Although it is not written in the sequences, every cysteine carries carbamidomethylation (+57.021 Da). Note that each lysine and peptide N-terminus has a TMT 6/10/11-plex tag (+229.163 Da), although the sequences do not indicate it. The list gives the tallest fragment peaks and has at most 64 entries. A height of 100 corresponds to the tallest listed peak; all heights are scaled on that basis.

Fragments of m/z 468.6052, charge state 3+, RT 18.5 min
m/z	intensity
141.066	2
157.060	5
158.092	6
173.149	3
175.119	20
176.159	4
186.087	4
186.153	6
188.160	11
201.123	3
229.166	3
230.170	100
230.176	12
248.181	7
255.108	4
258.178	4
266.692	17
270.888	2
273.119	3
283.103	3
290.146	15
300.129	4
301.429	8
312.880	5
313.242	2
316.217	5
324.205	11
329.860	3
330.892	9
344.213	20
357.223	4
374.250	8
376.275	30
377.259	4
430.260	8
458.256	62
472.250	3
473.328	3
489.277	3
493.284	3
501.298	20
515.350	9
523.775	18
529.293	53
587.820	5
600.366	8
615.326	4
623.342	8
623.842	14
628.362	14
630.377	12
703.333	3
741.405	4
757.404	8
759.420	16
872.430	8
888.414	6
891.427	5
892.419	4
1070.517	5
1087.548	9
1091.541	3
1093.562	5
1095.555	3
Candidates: {"NNAVEDRK": "secure, 99%"}
Molecular formula: C53[13C]8H104N16[15N]2O19 | Error: +0.2 ppm | Matched intensity: 62% | Cleavages seen: 7 of 7 | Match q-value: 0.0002 | From protein: CUGBP Elav-like family member 1 (Celf1, P28659) | Protein positions: 102-109 | Order not shown by the fragments: none
Peak labels: 158.092 = internal NA-CO, 186.087 = internal NA, 230.170 = tag ion, 258.178 = y2-NH3²⁺, 266.692 = y2²⁺, 316.217 = a1, 324.205 = y3²⁺, 344.213 = b1, 376.275 = y1, 430.260 = a2, 458.256 = b2, 501.298 = a3, 515.350 = y2-NH3, 529.293 = b3, 600.366 = a4, 628.362 = b4, 630.377 = y3-NH3, 757.404 = b5, 759.420 = y4-NH3, 872.430 = b6

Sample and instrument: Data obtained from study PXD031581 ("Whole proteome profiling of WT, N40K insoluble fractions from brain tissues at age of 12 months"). This one is from Mus musculus. The sample: run type: fraction series; material: hippocampus; time: 12 months of age; extract: RIPA-insoluble fraction (8 M urea, 2% SDS); tmt mix: wild type and N40K transgenic; fraction: 28. Enzyme: trypsin. The fragmentation method was HCD, and the measurements were made on Q Exactive HF.